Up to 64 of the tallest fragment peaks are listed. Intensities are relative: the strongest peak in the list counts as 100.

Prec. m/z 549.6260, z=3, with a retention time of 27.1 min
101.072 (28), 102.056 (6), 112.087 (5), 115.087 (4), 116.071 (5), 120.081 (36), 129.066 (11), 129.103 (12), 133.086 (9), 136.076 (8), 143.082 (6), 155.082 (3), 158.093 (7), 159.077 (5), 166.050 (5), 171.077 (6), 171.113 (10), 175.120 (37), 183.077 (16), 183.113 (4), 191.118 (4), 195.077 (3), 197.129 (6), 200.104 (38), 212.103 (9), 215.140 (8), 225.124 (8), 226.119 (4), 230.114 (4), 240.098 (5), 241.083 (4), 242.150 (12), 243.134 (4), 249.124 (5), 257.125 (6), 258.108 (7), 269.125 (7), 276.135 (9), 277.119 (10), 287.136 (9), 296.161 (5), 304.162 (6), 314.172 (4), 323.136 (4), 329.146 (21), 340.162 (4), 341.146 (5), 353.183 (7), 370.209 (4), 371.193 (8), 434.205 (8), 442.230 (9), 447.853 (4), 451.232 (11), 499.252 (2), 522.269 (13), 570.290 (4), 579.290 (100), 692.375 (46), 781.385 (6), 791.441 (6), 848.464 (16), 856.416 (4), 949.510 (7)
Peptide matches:
#1 AQELQQTGVLGAFER - almost certain, 99%
Elemental formula: C71H115N21O24
Mass error: +8.4 ppm
Explained intensity: 84%
Bond coverage: 13 of 14
Species: Equus caballus
Fragment matches:
101.072 28 imm. Q
102.056 6 imm. E
112.087 5 imm. R-NH3
115.087 4 ?
116.071 5 ?
120.081 36 imm. F
129.066 11 int. GA
129.103 12 ?
133.086 9 ?
136.076 8 ?
143.082 6 ?
155.082 3 ?
158.093 7 y(1)-NH3
159.077 5 int. TG
166.050 5 ?
171.077 6 ?
171.113 10 int. LG
175.120 37 y(1)
183.077 16 b(2)-NH3
183.113 4 ?
191.118 4 ?
195.077 3 ?
197.129 6 ?
200.104 38 b(2)
212.103 9 int. QT-H2O
215.140 8 int. EL-CO
225.124 8 int. EL-H2O
226.119 4 y(3)²⁺
230.114 4 int. QT
240.098 5 int. QE-H2O
241.083 4 ?
242.150 12 int. LQ
243.134 4 int. EL
249.124 5 int. FE-CO
257.125 6 int. QQ
258.108 7 int. QE
269.125 7 ?
276.135 9 int. GAF
277.119 10 int. FE
287.136 9 y(2)-NH3
296.161 5 ?
304.162 6 y(2)
314.172 4 ?
323.136 4 ?
329.146 21 b(3)
340.162 4 ?
341.146 5 ?
353.183 7 int. QEL-H2O
370.209 4 int. LQQ
371.193 8 int. QEL
434.205 8 y(3)-NH3
442.230 9 b(4)
447.853 4 ?
451.232 11 y(3)
499.252 2 int. QELQ
522.269 13 y(4)
570.290 4 b(5)
579.290 100 y(5)
692.375 46 y(6)
781.385 6 b(7)-H2O
791.441 6 y(7)
848.464 16 y(8)
856.416 4 b(8)
949.510 7 y(9)

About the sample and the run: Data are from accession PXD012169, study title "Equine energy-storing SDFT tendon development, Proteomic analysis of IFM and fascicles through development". The sample analysed here came from Equus caballus. Conditions of this sample: material: superficial digital flexor tendon interfascicular matrix; time: 0 days (not weight-bearing). Proteins were digested with trypsin. Instrument | Q Exactive.